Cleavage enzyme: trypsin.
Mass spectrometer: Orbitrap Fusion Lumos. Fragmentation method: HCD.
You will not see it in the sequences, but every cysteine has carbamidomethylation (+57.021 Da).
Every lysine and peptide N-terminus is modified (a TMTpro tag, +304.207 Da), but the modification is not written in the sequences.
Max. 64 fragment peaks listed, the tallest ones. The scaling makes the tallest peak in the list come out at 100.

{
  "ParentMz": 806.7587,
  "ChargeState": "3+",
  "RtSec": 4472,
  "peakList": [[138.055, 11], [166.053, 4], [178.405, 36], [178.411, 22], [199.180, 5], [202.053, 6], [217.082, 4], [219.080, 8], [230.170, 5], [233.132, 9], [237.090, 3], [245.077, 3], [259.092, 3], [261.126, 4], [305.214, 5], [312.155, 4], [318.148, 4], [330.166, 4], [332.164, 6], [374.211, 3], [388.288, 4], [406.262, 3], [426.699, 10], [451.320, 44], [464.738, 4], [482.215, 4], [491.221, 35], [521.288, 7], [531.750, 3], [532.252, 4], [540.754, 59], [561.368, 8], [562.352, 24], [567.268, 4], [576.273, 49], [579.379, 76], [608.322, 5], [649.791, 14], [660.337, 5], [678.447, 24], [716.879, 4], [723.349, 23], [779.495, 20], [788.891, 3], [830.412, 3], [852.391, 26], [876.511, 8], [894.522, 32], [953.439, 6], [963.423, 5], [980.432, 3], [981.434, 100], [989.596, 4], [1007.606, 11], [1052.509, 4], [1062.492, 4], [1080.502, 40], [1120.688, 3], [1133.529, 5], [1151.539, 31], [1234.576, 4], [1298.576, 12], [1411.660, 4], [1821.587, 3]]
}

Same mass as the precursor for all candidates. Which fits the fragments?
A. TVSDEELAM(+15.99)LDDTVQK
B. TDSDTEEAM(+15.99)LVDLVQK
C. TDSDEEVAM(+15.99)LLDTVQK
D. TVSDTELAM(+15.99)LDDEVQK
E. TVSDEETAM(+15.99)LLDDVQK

C, which is TDSDEEVAM(+15.99)LLDTVQK. Tally of matched b and y ions: 6 for A, 8 for B, 17 for C, 4 for D and 4 for E.

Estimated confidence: 99%
Marked peaks: 451.320 y_1; 579.379 y_2; 678.447 y_3; 779.495 y_4; 894.522 y_5; 1007.606 y_6; 1120.688 y_7; 406.262 b_1; 521.288 b_2; 608.322 b_3; 723.349 b_4; 852.391 b_5; 981.434 b_6; 1080.502 b_7; 1151.539 b_8; 1298.576 b_9; 1411.660 b_10; 561.368 y_2-H2O; 562.352 y_2-NH3; 876.511 y_5-H2O; 989.596 y_6-H2O; 963.423 b_6-H2O; 1062.492 b_7-H2O; 1133.529 b_8-H2O; 1234.576 b_9-CH4SO; 953.439 a_6; 1052.509 a_7; 217.082 int(DT); 219.080 int(AM(+15.99)); 233.132 int(M(+15.99)L-CO); 245.077 int(DE); 259.092 int(EE); 261.126 int(M(+15.99)L); 312.155 int(LDT-H2O); 318.148 int(VAM(+15.99)); 330.166 int(LDT); 332.164 int(AM(+15.99)L); 374.211 int(M(+15.99)LL); 305.214 whole tag